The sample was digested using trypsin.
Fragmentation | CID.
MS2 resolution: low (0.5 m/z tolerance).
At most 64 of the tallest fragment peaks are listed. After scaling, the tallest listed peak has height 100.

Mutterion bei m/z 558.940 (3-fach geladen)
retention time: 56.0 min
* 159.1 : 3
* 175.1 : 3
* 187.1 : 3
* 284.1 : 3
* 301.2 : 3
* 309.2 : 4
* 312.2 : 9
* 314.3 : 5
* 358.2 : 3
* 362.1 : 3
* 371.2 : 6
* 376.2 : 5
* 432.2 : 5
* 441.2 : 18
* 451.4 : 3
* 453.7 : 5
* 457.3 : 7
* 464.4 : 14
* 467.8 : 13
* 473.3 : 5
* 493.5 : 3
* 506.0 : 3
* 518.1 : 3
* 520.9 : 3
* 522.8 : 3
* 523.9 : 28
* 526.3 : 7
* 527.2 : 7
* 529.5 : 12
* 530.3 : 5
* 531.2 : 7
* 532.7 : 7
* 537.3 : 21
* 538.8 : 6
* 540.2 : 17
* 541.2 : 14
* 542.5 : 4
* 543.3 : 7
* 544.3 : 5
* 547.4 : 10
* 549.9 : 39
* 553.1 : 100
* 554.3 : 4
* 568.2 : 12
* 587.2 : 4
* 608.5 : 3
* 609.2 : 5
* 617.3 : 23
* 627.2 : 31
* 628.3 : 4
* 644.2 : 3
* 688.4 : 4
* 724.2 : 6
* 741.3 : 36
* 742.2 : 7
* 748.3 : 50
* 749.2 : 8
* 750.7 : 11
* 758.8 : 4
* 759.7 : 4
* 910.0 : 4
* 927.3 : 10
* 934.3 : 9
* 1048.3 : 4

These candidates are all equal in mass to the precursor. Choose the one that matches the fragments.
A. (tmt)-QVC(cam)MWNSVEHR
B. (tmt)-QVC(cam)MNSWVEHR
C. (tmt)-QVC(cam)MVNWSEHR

Candidate A: (tmt)-QVC(cam)MWNSVEHR.

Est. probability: 0.99
Matched peaks:
159.1,imm. W
175.1,y1
312.2,y2
314.3,y5 2+
358.2,b1
371.2,y6 2+
441.2,y3
457.3,b2
464.4,y7 2+
467.8,b5 2+
529.5,y8 2+
540.2,y4
553.1,p-H2O 3+
568.2,b7 2+
617.3,b3
627.2,y5
628.3,y5 isotope
741.3,y6
742.2,y6 isotope
748.3,b4
749.2,b4 isotope
750.7,b10 2+
927.3,y7
934.3,b5